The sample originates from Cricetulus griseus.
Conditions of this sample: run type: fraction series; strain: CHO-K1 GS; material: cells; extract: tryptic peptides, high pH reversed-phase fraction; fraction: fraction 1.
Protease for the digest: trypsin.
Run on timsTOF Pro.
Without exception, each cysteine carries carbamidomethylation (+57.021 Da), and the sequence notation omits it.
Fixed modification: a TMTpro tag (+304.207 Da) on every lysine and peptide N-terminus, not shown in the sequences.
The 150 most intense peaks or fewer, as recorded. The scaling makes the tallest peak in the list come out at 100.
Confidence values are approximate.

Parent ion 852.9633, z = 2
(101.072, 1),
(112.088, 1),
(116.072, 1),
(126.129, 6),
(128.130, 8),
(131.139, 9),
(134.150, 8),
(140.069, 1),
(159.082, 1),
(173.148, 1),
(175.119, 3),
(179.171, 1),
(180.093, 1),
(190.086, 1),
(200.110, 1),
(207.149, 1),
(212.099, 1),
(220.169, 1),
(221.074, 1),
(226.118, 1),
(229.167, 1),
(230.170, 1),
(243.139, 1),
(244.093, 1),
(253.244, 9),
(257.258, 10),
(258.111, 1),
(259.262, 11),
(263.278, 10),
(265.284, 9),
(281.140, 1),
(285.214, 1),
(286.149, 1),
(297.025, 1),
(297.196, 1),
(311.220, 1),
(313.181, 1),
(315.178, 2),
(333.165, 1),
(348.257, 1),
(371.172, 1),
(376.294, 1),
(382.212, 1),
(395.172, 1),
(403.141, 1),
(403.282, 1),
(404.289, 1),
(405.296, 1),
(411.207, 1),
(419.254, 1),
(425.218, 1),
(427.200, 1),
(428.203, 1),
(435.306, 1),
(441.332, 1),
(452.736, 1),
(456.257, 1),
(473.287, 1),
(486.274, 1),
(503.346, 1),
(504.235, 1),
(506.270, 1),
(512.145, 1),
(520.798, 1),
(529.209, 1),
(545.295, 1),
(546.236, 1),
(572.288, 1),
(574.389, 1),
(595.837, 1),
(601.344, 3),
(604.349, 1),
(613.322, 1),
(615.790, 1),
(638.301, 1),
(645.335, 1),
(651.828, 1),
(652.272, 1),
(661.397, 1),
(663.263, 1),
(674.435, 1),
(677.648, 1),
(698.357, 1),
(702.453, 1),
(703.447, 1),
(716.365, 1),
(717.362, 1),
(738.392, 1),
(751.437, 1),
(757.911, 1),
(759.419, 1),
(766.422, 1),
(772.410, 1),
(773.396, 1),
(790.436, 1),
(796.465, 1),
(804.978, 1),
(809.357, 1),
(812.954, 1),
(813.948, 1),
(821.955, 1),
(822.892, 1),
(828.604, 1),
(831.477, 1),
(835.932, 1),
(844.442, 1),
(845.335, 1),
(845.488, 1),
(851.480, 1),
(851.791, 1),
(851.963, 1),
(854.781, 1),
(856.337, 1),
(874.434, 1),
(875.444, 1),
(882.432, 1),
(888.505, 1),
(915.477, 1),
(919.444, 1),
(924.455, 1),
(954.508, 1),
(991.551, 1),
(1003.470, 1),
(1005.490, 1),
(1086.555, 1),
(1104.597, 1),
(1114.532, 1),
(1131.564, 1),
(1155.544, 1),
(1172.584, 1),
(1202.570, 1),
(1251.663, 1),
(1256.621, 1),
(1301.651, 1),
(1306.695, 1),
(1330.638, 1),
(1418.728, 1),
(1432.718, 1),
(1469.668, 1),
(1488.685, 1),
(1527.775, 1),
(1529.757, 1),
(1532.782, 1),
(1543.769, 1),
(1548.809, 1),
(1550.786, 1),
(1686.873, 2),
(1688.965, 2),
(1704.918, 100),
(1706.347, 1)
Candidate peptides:
1) VVAQETGDQGQLR - fairly high
Elemental formula: C65[13C]7H122N20[15N]2O25
Calculated monoisotopic mass: 1703.9127 Da
Precursor mass error: -0.4 ppm
Explained intensity: 66%
Explained peaks: 175.119 [y1]; 473.287 [y4]; 601.344 [y5]; 716.365 [y6]; 773.396 [y7]; 874.434 [y8]; 1003.470 [y9]; 1202.570 [y11]; 1301.651 [y12]; 404.289 [b1]; 503.346 [b2]; 574.389 [b3]; 702.453 [b4]; 831.477 [b5]; 1104.597 [b8]; 456.257 [y4-NH3]; 698.357 [y6-H2O]; 1114.532 [y10-NH3]; 376.294 [a1]; 844.442 [prec-NH3++]; 1704.918 [prec]; 101.072 [imm Q]; 112.088 [imm R-NH3]; 126.129 [reporter]; 128.130 [reporter]; 131.139 [reporter]; 134.150 [reporter]; 405.296 [b1 isotope]; 717.362 [y6 isotope]; 875.444 [y8 isotope]